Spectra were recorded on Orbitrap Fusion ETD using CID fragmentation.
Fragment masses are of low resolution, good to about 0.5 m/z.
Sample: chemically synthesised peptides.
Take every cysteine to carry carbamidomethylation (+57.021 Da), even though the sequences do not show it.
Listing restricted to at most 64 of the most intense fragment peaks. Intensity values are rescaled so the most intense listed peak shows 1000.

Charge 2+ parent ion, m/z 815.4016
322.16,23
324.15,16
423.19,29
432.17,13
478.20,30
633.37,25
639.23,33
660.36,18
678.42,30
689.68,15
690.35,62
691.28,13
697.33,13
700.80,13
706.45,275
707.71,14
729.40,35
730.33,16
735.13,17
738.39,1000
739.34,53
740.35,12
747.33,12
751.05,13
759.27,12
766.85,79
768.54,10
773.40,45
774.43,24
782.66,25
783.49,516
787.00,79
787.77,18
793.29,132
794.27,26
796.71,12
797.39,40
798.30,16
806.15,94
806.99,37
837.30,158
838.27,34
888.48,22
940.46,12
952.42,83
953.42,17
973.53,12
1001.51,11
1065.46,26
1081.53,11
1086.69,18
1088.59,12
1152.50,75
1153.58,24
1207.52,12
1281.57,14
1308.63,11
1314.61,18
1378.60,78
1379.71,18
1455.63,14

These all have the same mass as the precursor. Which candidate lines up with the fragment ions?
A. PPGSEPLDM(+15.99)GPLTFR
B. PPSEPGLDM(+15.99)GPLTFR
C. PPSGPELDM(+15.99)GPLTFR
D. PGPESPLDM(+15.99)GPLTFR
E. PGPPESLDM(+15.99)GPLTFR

It is E, PGPPESLDM(+15.99)GPLTFR. Per candidate, the matched b and y ions number 16 for A, 14 for B, 14 for C, 17 for D and 20 for E.

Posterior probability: 0.99
Assignments: [(322.16, "y2"), (423.19, "y3"), (478.20, "b5"), (633.37, "y5"), (678.42, "b7"), (690.35, "y6"), (691.28, "y6 iso1"), (729.40, "y13-H2O++"), (738.39, "y13++"), (766.85, "y14++"), (793.29, "b8"), (794.27, "b8 iso1"), (806.15, "prec-H2O++"), (837.30, "y7"), (838.27, "y7 iso1"), (952.42, "y8"), (953.42, "y8 iso1"), (1065.46, "y9"), (1152.50, "y10"), (1153.58, "y10 iso1"), (1207.52, "b12"), (1378.60, "y12"), (1379.71, "y12 iso1"), (1455.63, "b14")]